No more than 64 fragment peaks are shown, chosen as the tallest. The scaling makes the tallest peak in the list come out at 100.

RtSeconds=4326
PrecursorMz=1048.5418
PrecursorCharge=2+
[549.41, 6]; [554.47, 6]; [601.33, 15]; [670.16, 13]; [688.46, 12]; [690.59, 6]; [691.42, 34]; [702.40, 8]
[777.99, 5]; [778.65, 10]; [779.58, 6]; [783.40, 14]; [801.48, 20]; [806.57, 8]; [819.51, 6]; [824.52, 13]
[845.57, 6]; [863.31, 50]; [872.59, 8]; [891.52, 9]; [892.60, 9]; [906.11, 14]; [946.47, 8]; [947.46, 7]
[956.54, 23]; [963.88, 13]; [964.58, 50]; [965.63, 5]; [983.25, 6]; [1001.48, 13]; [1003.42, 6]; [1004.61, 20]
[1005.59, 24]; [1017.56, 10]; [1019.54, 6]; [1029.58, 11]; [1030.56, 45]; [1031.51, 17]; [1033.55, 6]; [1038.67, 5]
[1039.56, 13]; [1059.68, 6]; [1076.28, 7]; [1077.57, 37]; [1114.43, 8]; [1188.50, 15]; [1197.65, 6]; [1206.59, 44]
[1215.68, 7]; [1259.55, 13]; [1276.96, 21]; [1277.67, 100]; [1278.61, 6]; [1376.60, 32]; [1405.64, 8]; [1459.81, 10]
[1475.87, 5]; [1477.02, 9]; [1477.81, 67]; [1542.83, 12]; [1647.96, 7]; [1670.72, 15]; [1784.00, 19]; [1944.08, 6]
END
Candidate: LATYGITVAELTGDHQLC[+57.0215]K[+6.0201]
P(correct): 99%
Other possibilities: none in contention
Elemental formula: C85[13C]6H148N24O30S
Monoisotopic mass: 2095.0715 Da
Bond coverage: 15 of 18
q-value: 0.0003
Source protein: U5 small nuclear ribonucleoprotein 200 kDa helicase (Snrnp200, Q6P4T2)
Taxon: Mus musculus
Interpreted peaks:
554.47,y4
691.42,y5
806.57,y6
863.31,y7
964.58,y8
1077.57,y9
1206.59,y10
1277.67,y11
1376.60,y12
1477.81,y13
1647.96,y15
824.52,y15^2+
906.11,y16^2+
956.54,y17^2+
819.51,b8
1019.54,b10
1405.64,b14
1542.83,b15
1784.00,b17
1944.08,b18
845.57,y7-H2O
946.47,y8-H2O
1059.68,y9-H2O
1259.55,y11-H2O
1459.81,y13-H2O
601.33,b6-H2O
702.40,b7-H2O
801.48,b8-H2O
872.59,b9-H2O
1001.48,b10-H2O
1215.68,b12-H2O
1039.56,p-H2O^2+
965.63,y8 isotope
1278.61,y11 isotope

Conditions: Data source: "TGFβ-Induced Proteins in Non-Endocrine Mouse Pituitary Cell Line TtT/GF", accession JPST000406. The sample was obtained from Mus musculus. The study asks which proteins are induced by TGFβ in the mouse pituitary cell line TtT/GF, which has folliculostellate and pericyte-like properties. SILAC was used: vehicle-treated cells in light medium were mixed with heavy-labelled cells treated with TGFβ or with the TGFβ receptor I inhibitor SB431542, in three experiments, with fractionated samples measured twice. Recorded for this sample: strain: TtT/GF; material: cultured cells; silac mix: vehicle (light) and SB431542 TGFβ receptor I inhibitor (heavy); fraction: fraction 9. Proteins were digested with trypsin. Analysis was carried out on LTQ Orbitrap. Fragment masses are of low resolution, good to about 0.5 m/z.